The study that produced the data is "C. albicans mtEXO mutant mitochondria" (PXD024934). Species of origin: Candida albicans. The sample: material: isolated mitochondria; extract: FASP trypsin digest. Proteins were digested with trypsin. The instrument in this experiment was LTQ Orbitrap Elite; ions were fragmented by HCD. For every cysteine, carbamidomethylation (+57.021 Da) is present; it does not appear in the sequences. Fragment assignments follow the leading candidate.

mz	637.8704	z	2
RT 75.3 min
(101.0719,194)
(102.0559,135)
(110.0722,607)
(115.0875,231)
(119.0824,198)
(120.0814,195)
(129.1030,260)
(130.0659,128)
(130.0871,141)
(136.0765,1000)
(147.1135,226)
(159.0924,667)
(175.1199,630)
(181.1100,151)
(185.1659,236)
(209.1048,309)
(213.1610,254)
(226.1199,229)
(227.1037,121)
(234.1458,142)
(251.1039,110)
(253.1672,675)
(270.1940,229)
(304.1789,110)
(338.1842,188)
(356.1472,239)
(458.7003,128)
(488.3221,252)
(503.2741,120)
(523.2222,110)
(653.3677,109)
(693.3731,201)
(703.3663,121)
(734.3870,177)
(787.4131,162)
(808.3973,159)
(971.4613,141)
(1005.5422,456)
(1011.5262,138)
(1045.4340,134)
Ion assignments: immonium F 120.08, y1 175.12, b2-NH3 253.17, b2 270.19, y4 488.32, y9++ 503.27, b7 787.41, y9 1005.54
Best candidate: LRPFGTDSILR
Confidence: 0.50
Close rivals: another sequence or form (prob. 0.50)
Precursor neutral mass: 1273.726 Da